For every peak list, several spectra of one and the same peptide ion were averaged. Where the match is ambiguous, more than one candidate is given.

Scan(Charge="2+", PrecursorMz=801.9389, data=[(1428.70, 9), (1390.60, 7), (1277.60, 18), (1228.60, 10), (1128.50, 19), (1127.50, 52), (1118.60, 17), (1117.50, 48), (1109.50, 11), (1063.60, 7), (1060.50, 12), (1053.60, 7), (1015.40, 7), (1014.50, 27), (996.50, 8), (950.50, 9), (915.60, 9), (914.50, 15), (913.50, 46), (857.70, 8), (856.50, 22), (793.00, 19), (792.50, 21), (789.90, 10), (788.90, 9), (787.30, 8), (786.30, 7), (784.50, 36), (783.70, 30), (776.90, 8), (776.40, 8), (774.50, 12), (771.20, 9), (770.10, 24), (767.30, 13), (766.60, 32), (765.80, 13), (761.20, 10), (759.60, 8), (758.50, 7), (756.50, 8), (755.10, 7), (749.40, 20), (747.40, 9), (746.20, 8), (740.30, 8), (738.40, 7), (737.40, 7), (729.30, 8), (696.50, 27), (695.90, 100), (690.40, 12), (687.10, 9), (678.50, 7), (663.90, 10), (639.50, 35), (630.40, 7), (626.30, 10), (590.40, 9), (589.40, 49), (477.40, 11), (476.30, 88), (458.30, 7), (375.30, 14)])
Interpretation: IVLC(cam)GM(ox)GGPIITTVR
ID confidence: secure
Runners-up: none
PTMs: carbamidomethylation on C4 and oxidation on M6
Monoisotopic mass: 1601.8633 Da
Intensity explained: 62%
Order not fixed by the main ion series: I1-V2, G8-I10, T13-V14
Identified fragments: 375.30 -> y_3; 476.30 -> y_4; 477.40 -> y_4 iso1; 589.40 -> y_5; 590.40 -> y_5 iso1; 630.40 -> y_12-H2O^2+; 639.50 -> y_12^2+; 690.40 -> b_6; 695.90 -> y_13^2+; 729.30 -> b_7-H2O; 747.40 -> b_7; 776.40 -> a_8; 786.30 -> b_8-H2O; 793.00 -> prec-H2O^2+; 856.50 -> y_8; 913.50 -> y_9; 914.50 -> y_9 iso1; 996.50 -> b_10-H2O; 1014.50 -> b_10; 1015.40 -> b_10 iso1; 1060.50 -> y_10; 1109.50 -> b_11-H2O; 1117.50 -> y_11; 1118.60 -> y_11 iso1; 1127.50 -> b_11; 1128.50 -> b_11 iso1; 1228.60 -> b_12; 1277.60 -> y_12; 1390.60 -> y_13; 1428.70 -> b_14

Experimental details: The sample material stems from Schizosaccharomyces pombe. Fragmentation used: CID. Fragments were measured at unit resolution, so match them within 0.5 m/z.